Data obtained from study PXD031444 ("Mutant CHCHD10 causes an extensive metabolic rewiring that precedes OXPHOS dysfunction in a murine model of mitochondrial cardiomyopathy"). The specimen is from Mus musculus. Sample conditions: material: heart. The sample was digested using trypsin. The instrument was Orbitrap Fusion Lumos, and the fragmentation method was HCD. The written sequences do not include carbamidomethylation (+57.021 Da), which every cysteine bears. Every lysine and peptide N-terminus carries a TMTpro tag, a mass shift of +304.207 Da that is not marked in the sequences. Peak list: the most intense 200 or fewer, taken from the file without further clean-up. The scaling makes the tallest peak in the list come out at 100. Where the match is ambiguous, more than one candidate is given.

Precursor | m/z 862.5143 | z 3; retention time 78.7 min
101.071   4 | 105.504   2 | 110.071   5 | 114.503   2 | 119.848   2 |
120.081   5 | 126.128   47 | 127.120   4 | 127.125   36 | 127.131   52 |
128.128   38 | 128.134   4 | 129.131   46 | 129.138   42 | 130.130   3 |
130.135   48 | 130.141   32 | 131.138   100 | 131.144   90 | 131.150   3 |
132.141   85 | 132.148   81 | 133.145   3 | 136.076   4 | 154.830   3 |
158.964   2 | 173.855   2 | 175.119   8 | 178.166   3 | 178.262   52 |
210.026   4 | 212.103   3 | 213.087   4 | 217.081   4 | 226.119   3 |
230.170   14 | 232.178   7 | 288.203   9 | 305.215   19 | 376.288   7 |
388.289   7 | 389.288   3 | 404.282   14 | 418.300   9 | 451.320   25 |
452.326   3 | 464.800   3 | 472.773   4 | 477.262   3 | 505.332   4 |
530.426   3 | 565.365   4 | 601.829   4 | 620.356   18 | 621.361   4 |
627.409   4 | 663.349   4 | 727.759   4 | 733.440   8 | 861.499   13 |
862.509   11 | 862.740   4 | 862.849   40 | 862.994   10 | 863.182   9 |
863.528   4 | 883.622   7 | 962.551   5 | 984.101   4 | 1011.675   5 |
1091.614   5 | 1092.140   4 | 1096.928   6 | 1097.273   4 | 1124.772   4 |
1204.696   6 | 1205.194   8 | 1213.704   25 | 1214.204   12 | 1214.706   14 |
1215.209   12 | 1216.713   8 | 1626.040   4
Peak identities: 131.138 [reporter ion], 131.144 [reporter ion], 132.141 [reporter ion], 132.148 [reporter ion], 127.131 [reporter ion], 130.135 [reporter ion], 126.128 [reporter ion], 129.131 [reporter ion], 129.138 [reporter ion], 128.128 [reporter ion], 127.125 [reporter ion], 130.141 [reporter ion], 451.320 [y1], 305.215 [tag ion], 620.356 [b3], 404.282 [b1], 733.440 [b4], 376.288 [a1], 883.622 [y2], 1011.675 [y3], 1091.614 [y13^2], 962.551 [b6], 127.120 [reporter ion], 128.134 [reporter ion], 627.409 [y5^2], 101.071 [Imm-Q], 621.361 [b3+i], 1124.772 [y4], 505.332 [b2], 130.130 [reporter ion], 452.326 [y1+i], 133.145 [reporter ion], 131.150 [reporter ion]
Best hit: VTDLQTQLEELQKK
Confidence: 99%
Calculated monoisotopic mass: 2584.5258 Da; Error: -1.8 ppm; Bonds covered: 10 of 13; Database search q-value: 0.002; Protein match: Golgin subfamily A member 4 (Golga4, Q91VW5); Residues: 2085-2098; Species: Mus musculus; Observed mass: 2584.521 Da; Order taken from the database: Q5-T6, Q7-E9